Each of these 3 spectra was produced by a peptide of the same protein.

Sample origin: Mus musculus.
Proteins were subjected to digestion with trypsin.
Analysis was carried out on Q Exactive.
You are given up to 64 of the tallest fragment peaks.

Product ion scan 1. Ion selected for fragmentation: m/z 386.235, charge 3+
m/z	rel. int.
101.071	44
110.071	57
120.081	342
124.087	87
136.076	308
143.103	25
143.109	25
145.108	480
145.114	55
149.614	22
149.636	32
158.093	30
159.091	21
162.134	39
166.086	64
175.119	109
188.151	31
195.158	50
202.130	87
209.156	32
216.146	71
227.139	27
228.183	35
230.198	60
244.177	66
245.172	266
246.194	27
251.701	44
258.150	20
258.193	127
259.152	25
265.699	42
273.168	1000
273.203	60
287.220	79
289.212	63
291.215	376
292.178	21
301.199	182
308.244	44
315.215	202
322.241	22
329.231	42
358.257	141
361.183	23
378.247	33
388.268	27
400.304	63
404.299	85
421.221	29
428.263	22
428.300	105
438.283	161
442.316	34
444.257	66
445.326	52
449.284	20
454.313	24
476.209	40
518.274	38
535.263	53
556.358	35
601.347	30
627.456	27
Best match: [+144.1021]-VALQYFK[+144.1021]
Estimated probability: 98%
Marked peaks:
| m/z | ion |
|---|---|
| 291.215 | y1 +K[+144.1021] |
| 438.283 | y2 +F |
| 601.347 | y3 +Y |
| 244.177 | b1 +[+144.1021]-V |
| 315.215 | b2 +A |
| 428.300 | b3 +L |
| 556.358 | b4 +Q |
| 273.203 | y1-H2O |
| 287.220 | a2 |
| 400.304 | a3 |
| 101.071 | Q immonium |
| 120.081 | F immonium |
| 136.076 | Y immonium |
| 145.108 | intact tag |

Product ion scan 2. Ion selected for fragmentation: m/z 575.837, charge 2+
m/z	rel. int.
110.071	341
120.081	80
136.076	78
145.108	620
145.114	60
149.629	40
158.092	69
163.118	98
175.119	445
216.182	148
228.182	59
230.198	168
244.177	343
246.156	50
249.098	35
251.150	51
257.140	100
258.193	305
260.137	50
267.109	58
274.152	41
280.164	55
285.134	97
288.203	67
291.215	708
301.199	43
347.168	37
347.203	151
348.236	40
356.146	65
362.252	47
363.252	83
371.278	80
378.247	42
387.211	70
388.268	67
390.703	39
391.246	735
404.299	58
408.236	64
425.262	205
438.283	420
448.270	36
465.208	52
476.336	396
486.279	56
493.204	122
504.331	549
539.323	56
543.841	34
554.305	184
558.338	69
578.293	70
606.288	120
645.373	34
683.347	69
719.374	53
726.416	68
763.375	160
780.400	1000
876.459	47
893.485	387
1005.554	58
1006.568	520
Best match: [+144.1021]-LLPEEHLR
Estimated probability: 99%
Marked peaks:
| m/z | ion |
|---|---|
| 175.119 | y1 +R |
| 288.203 | y2 +L |
| 425.262 | y3 +H |
| 554.305 | y4 +E |
| 683.347 | y5 +E |
| 780.400 | y6 +P |
| 390.703 | y6²⁺ |
| 893.485 | y7 +L |
| 258.193 | b1 +[+144.1021]-L |
| 371.278 | b2 +L |
| 726.416 | b5 +PEE |
| 158.092 | y1-NH3 |
| 408.236 | y3-NH3 |
| 763.375 | y6-NH3 |
| 876.459 | y7-NH3 |
| 230.198 | a1 |
| 356.146 | internal PEE |
| 493.204 | internal PEEH |
| 606.288 | internal PEEHL |
| 110.071 | H immonium |
| 145.108 | intact tag |

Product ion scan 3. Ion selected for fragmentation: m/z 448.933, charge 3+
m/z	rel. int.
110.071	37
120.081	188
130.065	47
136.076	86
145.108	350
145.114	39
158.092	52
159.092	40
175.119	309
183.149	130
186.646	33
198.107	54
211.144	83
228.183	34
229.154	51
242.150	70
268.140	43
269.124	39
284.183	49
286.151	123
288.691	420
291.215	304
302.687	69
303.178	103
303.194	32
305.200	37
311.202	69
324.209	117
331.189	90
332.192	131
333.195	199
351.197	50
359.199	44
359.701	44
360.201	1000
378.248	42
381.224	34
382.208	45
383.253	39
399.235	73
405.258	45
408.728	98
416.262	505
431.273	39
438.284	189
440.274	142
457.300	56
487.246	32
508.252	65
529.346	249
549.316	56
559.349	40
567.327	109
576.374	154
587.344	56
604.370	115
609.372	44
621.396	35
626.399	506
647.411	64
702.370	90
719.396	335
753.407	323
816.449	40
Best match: [+144.1021]-RVGFDPILQR
Estimated probability: 99%
Marked peaks:
| m/z | ion |
|---|---|
| 175.119 | y1 +R |
| 303.178 | y2 +Q |
| 416.262 | y3 +L |
| 529.346 | y4 +I |
| 626.399 | y5 +P |
| 457.300 | b3 +[+144.1021]-RVG |
| 229.154 | b3²⁺ |
| 604.370 | b4 +F |
| 302.687 | b4²⁺ |
| 719.396 | b5 +D |
| 360.201 | b5²⁺ |
| 816.449 | b6 +P |
| 408.728 | b6²⁺ |
| 158.092 | y1-NH3 |
| 286.151 | y2-NH3 |
| 399.235 | y3-NH3 |
| 609.372 | y5-NH3 |
| 383.253 | b2-NH3 |
| 440.274 | b3-NH3 |
| 587.344 | b4-NH3 |
| 702.370 | b5-NH3 |
| 351.197 | b5-H2O²⁺ |
| 576.374 | a4 |
| 183.149 | internal PI-CO |
| 211.144 | internal PI |
| 242.150 | internal LQ |
| 120.081 | F immonium |
| 145.108 | intact tag |

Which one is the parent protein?
Beta-1,4 N-acetylgalactosaminyltransferase 2 (B4galnt2, Q09199).

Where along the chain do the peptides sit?
LLPEEHLR (60-67), RVGFDPILQR (429-438), VALQYFK (497-503).

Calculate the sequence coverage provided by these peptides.
Coverage = 25/510 residues = 5%.